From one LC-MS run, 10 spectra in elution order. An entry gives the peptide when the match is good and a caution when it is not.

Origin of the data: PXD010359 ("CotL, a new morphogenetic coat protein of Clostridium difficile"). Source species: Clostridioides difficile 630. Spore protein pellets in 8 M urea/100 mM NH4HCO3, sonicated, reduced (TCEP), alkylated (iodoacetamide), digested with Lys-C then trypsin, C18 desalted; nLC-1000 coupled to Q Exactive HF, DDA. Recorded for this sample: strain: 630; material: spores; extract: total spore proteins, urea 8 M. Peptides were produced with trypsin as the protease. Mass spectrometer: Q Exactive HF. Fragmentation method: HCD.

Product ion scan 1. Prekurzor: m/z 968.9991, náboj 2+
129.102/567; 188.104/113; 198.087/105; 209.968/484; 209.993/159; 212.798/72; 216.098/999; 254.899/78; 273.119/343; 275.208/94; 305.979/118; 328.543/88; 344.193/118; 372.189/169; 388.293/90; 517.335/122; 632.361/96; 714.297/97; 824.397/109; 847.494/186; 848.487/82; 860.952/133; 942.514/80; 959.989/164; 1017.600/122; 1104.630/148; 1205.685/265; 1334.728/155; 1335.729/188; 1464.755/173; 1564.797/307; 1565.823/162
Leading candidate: NTGVTEETSGISKDEIKK with an M+1 precursor
Assignment confidence: 99%
Share of listed intensity explained: 74%
Precursor neutral mass: 1935.984 Da (M+1 peak)
Labelled peaks: b2+ (216.098) | y1-H2O+ (129.102) | b3+ (273.119) | y14+ (1564.797) | y11+ (1205.685) | y12+ iso1 (1335.729) | y7+ (847.494) | b4+ (372.189) | precursor-NH3++ (959.989) | y12+ (1334.728) | y10+ (1104.630) | y16++ (860.952) | y9+ (1017.600) | y4+ (517.335) | a4+ (344.193) | a2+ (188.104) | b2-H2O+ (198.087) | b7-NH3+ (714.297) | y5+ (632.361) | y2+ (275.208) | y3+ (388.293)

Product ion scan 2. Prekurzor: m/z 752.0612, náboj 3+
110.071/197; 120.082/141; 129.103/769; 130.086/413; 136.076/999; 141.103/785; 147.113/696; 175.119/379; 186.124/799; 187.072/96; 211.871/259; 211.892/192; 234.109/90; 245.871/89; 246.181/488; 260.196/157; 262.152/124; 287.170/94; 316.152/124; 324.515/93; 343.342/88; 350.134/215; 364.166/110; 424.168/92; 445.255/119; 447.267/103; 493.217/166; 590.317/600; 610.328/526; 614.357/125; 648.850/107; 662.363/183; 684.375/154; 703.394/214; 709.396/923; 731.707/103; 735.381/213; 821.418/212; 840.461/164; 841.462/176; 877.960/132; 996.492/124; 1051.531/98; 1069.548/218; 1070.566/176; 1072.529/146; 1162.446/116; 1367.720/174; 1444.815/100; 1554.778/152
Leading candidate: (+57.02)-KTDVISGEAGGITQHIGASEVK
Assignment confidence: 60%
Other possibilities: K(+57.02)TDVISGEAGGITQHIGASEVK [25%]
Same sequence; the site is what is uncertain.
Precursor neutral mass: 2253.162 Da
Labelled peaks, taking the likeliest candidate: b1+ (186.124) | y1-H2O+ (129.103) | y1+ (147.113) | y6+ (590.317) | y2+ (246.181) | y1-NH3+ (130.086) | y10+ (1069.548) | y7+ (703.394) | immonium H (110.071) | y8+ iso1 (841.462) | y14+ (1367.720) | y8+ (840.461) | y14++ (684.375) | b11+ (1072.529) | b5+ (614.357) | b20-NH3++ (996.492) | int. TDV (316.152) | y13++ (648.850) | b2+ (287.170)

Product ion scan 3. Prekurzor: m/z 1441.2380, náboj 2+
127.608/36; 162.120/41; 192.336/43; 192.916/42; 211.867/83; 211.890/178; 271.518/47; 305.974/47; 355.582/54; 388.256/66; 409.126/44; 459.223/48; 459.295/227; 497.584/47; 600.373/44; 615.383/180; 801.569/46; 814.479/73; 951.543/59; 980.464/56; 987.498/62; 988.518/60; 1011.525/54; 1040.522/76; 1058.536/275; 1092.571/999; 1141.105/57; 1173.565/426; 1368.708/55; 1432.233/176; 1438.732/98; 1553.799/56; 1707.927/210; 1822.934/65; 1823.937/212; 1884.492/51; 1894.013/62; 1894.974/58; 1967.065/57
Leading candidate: IASLTDEEKAN(+0.98)GVIASSAGNHAQGVALGAK with an M+1 precursor
Assignment confidence: 90%
Share of listed intensity explained: 51%
Precursor neutral mass: 2880.461 Da (M+1 peak)
Labelled peaks: b11+ (1173.565) | b10+ (1058.536) | y5+ (459.295) | y20+ iso1 (1823.937) | y19+ (1707.927) | y7+ (615.383) | precursor-NH3++ (1432.233) | y16+ (1438.732) | b10-H2O+ (1040.522) | y9+ (814.479) | y4+ (388.256) | y20+ (1822.934) | y21+ (1894.013) | b9+ (987.498) | y10+ (951.543) | y22++ (1011.525)

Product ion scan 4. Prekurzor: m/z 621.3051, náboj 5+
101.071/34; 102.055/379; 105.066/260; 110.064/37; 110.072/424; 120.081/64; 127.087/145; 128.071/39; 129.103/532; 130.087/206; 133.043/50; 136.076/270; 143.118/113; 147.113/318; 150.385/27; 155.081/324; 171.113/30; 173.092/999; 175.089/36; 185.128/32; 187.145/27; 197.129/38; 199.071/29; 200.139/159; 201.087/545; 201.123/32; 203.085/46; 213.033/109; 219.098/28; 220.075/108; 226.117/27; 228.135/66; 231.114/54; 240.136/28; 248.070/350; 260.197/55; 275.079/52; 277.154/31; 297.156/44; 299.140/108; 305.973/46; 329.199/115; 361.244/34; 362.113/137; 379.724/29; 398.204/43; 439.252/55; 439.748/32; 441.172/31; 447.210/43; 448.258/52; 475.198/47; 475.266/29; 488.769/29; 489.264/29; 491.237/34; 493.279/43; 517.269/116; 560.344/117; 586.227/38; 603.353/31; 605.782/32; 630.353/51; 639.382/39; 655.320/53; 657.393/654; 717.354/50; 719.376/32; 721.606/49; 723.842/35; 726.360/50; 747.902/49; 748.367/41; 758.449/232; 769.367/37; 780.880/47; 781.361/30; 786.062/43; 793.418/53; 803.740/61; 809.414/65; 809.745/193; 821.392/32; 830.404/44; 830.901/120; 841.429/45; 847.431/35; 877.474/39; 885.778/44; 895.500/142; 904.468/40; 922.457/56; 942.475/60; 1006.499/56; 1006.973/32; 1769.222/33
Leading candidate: AESC(+57.02)NLASQKEEMKELEEVHTPGAATIK with an M+2 precursor
Assignment confidence: 85%
Share of listed intensity explained: 69%
Precursor neutral mass: 3101.489 Da (M+2 peak)
Labelled peaks: a2+ (173.092) | y7+ (657.393) | b2+ (201.087) | y1-H2O+ (129.103) | immonium H (110.072) | immonium E (102.055) | int. SC(+57.02) (248.070) | int. PG (155.081) | y1+ (147.113) | y8+ (758.449) | y1-NH3+ (130.087) | y22+++ iso1 (809.745) | int. NL-CO (200.139) | int. PG-CO (127.087) | y9+ (895.500) | int. SC(+57.02)N (362.113) | y6+ (560.344) | y7++ (329.199) | int. SC(+57.02)-CO (220.075) | int. NL (228.135) | y22+++ (809.414) | y18++ (1006.499) | y9-H2O++ (439.252) | y2+ (260.197) | int. C(+57.02)N (275.079) | y9++ (448.258) | immonium C(cam) (133.043) | y14++ (747.902) | int. SC(+57.02)NL (475.198) | int. PGAA (297.156) | int. PGAAT (398.204) | y7-H2O+ (639.382) | immonium Q (101.071) | y3+ (361.244) | int. LA (185.128) | y8++ (379.724) | int. PGA (226.117)

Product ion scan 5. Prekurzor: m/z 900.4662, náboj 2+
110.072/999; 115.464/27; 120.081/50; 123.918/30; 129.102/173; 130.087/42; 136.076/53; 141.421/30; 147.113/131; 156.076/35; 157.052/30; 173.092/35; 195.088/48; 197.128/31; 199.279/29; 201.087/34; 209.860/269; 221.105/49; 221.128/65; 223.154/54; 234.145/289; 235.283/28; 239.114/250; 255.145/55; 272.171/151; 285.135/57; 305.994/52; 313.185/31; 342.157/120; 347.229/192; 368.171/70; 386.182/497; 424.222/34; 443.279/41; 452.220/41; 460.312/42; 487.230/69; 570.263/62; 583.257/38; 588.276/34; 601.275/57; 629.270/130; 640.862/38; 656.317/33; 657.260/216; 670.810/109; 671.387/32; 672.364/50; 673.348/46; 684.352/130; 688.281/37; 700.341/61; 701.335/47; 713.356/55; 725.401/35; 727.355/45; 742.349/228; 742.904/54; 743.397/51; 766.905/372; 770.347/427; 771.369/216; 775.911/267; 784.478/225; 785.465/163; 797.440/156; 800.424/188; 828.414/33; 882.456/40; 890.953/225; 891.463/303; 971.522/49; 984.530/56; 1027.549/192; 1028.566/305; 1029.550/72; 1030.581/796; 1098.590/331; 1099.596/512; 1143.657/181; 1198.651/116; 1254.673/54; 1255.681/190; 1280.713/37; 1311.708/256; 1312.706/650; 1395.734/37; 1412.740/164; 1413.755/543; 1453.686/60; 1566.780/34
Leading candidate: TFHTGGVAGADITQGLPR with an M+2 precursor
Assignment confidence: 99%
Share of listed intensity explained: 50%
Precursor neutral mass: 1798.918 Da (M+2 peak)
Labelled peaks: immonium H (110.072) | y14+ iso1 (1312.706) | y15+ iso1 (1413.755) | y11+ iso1 (1099.596) | b3+ (386.182) | y16-NH3++ (766.905) | y11+ (1098.590) | precursor-NH3++ iso1 (891.463) | y14+ (1311.708) | y7+ (784.478) | precursor-NH3++ (890.953) | b8+ (771.369) | y10+ (1027.549) | y13+ iso1 (1255.681) | y15+ (1412.740) | y2+ (272.171) | b3-H2O+ (368.171) | b4+ (487.230) | a2+ (221.128) | b7+ (700.341) | b6+ (601.275) | y2-NH3+ (255.145) | y13+ (1254.673) | immonium F (120.081) | y8-NH3+ (882.456) | b6-H2O+ (583.257) | y15-NH3+ (1395.734) | b9+ (828.414) | y6+ (671.387)

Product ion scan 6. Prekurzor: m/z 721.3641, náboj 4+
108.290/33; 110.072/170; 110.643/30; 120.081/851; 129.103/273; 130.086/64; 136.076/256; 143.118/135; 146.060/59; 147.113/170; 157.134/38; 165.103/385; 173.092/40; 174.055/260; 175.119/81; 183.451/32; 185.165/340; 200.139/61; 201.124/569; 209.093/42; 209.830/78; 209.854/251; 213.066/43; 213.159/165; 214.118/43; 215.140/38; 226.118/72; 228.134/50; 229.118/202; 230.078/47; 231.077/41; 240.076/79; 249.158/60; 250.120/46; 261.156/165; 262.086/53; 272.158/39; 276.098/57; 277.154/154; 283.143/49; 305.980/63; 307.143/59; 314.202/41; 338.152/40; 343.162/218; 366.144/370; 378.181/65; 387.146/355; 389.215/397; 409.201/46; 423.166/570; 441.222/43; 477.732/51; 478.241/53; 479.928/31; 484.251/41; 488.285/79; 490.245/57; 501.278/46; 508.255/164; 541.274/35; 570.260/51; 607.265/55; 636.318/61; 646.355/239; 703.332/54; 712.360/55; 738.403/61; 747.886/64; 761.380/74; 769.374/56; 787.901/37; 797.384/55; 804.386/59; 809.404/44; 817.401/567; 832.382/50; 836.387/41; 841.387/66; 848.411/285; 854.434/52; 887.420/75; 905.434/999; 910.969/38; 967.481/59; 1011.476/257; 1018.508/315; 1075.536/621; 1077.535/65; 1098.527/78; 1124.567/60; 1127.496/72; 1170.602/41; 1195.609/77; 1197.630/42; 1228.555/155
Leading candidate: DLNIDM(+15.99)NKVNVNGGAIAIGHPIGC(+57.02)SGAR with an M+3 precursor
Assignment confidence: 75%
Other possibilities: DLNIDM(+15.99)NKVNVN(+0.98)GGAIAIGHPIGC(+57.02)SGAR with an M+2 precursor [15%]
Deamidation and a 13C precursor both add about 1 Da.
Precursor neutral mass: 2881.427 Da (M+3 peak)
Labelled peaks, taking the likeliest candidate: a2+ (201.124) | y8+ (817.401) | y10+ (1011.476) | b3+ (343.162) | b2+ (229.118) | immonium H (110.072) | y1+ (175.119) | y12+ (1195.609) | y11+ (1124.567) | y6+ (607.265) | y7-NH3+ (703.332) | y9++ (477.732) | y8++ (409.201) | y19++ (910.969)

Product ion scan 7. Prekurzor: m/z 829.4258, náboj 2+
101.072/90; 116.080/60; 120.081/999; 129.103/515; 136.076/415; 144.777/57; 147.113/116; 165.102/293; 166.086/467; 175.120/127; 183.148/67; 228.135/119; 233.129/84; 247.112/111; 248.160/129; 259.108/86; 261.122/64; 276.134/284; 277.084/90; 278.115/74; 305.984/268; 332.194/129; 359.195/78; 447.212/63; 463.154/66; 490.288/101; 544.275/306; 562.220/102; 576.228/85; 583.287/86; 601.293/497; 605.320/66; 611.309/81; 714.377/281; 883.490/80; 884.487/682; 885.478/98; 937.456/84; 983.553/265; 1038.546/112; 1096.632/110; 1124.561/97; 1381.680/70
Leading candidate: VM(+15.99)EGEIVGILGPN(+0.98)GAGK
Assignment confidence: 98%
Error: -1.3 ppm
Share of listed intensity explained: 40%
Precursor neutral mass: 1656.837 Da
Labelled peaks: y10+ (884.487) | y1-H2O+ (129.103) | y7+ (601.293) | y6+ (544.275) | y8+ (714.377) | y11+ (983.553) | y4+ (332.194) | y1+ (147.113) | b2+ (247.112) | y12+ (1096.632) | b5+ (562.220) | b6-CH4SO+ (611.309) | y5+ (447.212)

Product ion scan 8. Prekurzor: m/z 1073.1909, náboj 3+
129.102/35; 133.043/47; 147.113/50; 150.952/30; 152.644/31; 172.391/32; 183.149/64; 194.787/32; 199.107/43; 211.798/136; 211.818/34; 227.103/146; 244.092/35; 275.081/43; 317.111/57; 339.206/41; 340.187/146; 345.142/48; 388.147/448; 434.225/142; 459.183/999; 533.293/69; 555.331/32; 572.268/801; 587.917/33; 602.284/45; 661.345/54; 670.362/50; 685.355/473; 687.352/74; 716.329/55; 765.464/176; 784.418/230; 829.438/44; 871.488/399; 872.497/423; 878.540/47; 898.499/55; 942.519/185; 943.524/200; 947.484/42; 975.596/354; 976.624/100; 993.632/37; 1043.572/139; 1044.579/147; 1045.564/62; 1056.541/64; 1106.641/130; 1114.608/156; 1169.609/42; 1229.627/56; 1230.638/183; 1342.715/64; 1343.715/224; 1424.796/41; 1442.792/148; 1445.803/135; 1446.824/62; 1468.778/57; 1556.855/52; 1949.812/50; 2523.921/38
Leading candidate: VGAGDQGIM(+15.99)FGFAC(+57.02)NETPELMPLPISLAHK with an M+1 precursor
Assignment confidence: 60%
Precursor neutral mass: 3216.551 Da (M+1 peak)
Labelled peaks: y9+ (975.596) | y7+ (765.464) | y13+ (1445.803) | y10+ (1106.641) | y1+ (147.113) | immonium C(cam) (133.043) | y8+ (878.540) | y15-H2O++ (829.438) | a2+ (129.102) | y5+ (555.331)

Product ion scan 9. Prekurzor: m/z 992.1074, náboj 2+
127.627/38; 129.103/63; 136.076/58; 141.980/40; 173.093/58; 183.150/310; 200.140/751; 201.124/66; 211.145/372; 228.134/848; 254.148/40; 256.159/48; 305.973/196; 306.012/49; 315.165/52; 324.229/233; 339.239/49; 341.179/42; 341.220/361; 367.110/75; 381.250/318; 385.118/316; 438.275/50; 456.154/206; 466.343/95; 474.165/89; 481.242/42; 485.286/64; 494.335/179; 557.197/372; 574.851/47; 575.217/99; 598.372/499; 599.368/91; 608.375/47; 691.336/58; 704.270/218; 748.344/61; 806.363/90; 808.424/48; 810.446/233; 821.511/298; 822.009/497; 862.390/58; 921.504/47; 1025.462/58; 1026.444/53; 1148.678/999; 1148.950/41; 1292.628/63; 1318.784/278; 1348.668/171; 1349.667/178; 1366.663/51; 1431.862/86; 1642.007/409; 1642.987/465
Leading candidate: NIIPIIGIPLKPDIPNVR with an M+1 precursor
Assignment confidence: 99%
Share of listed intensity explained: 65%
Precursor neutral mass: 1982.200 Da (M+1 peak)
Labelled peaks: y10+ (1148.678) | b2+ (228.134) | a2+ (200.140) | y5+ (598.372) | y15++ iso1 (822.009) | y15+ (1642.007) | int. IP (211.145) | b3+ (341.220) | int. PIIG (381.250) | int. IP-CO (183.150) | y15++ (821.511) | y12+ (1318.784) | y7+ (810.446) | int. IIP (324.229) | int. PIIGI (494.335) | y13+ (1431.862) | y4+ (485.286) | b4+ (438.275) | int. PLK (339.239) | y10++ (574.851) | y8-NH3+ (921.504)

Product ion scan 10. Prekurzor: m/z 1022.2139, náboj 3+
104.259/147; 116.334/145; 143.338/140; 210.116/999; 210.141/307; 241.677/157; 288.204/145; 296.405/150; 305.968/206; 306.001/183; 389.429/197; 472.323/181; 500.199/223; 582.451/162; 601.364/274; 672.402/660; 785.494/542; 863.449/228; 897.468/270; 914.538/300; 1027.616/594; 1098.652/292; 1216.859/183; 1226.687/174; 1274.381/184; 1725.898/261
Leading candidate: ALGVDVDNLIISQPDTGEQALEIAEALIR with an M+1 precursor
Assignment confidence: 90%
Share of listed intensity explained: 54%
Precursor neutral mass: 3063.620 Da (M+1 peak)
Labelled peaks: y6+ (672.402) | y9+ (1027.616) | y7+ (785.494) | y8+ (914.538) | y10+ (1098.652) | y5+ (601.364) | b9+ (897.468) | y16+ (1725.898) | y16++ (863.449) | int. PDTGE (500.199) | y4+ (472.323) | y2+ (288.204)